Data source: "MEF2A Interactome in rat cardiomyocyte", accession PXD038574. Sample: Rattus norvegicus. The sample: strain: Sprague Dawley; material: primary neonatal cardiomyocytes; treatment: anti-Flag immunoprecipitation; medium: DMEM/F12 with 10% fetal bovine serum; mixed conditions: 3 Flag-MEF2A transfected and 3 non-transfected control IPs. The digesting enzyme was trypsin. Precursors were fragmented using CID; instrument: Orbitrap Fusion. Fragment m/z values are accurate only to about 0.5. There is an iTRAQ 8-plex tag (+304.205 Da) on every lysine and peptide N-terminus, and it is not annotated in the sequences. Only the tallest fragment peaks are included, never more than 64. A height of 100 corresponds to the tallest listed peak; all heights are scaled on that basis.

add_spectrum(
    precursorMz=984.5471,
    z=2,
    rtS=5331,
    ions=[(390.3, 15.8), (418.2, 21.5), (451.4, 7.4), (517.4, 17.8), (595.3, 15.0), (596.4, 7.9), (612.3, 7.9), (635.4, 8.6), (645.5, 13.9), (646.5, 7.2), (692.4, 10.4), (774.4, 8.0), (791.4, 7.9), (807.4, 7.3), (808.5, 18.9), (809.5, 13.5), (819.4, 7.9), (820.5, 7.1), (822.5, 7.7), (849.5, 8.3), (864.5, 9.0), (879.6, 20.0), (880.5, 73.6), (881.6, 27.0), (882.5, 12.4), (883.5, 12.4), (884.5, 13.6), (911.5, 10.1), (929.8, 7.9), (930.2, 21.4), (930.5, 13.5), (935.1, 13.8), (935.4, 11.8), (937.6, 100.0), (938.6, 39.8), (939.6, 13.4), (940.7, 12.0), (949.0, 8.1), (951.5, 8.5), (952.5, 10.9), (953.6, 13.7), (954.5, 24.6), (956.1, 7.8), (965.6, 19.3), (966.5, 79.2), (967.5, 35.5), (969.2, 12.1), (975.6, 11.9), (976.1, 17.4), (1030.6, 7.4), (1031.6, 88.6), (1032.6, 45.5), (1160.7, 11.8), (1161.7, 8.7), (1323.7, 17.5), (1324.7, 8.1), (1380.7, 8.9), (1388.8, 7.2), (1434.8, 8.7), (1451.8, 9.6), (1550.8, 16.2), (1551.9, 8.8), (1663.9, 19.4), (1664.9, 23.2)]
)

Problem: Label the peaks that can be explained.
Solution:
451.4: y1
1031.6: y6
1160.7: y7
1323.7: y8
1451.8: y9
1550.8: y10
418.2: b1
517.4: b2
645.5: b3
808.5: b4
937.6: b5
1388.8: b9
692.4: y3-NH3
819.4: y4-H2O
1434.8: y9-NH3
791.4: b4-NH3
390.3: a1
975.6: prec-H2O^2
646.5: b3+i
938.6: b5+i
1032.6: y6+i
1161.7: y7+i
1324.7: y8+i
1551.9: y10+i

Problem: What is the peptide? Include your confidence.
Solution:
- LVQYEPPQEEK (confidence 99%)